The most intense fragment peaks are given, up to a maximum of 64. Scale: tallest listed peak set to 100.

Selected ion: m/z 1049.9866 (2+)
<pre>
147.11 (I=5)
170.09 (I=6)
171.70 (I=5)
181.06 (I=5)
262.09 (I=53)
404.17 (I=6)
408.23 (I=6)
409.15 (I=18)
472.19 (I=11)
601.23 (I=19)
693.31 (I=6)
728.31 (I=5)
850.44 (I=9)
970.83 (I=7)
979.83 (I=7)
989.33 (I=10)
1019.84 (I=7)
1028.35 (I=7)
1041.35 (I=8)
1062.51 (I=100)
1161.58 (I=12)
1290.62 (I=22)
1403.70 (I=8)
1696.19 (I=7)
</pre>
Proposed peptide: NM[+15.9949]FTDAIEVPDMQELTTK - high, 90%
Modifications: oxidation on M2
Chemical formula: C89H143N21O33S2
Explained intensity: 70%
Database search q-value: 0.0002
Protein match: Synapse-associated protein of 47 kDa isoform X1 (LOC113501673, A0A7E5WDZ5)
Organism: Trichoplusia ni
Precursor neutral mass: 2097.959 Da
Order not shown by the fragments: N1-M2, T4-A6, P10-D11, M12-T17
Fragment matches: [(1062.51, "y9"), (262.09, "b2"), (1290.62, "y11"), (601.23, "int PDMQE"), (409.15, "b3"), (1161.58, "y10"), (850.44, "y7"), (1403.70, "y12"), (147.11, "y1")]

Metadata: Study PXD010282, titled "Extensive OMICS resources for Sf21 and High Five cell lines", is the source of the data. Organisms in this study: Spodoptera frugiperda and Trichoplusia ni. The enzyme used for digestion was trypsin. Peaks come from MaxQuant's processed lists, in which most multiply charged fragments are given as 1+.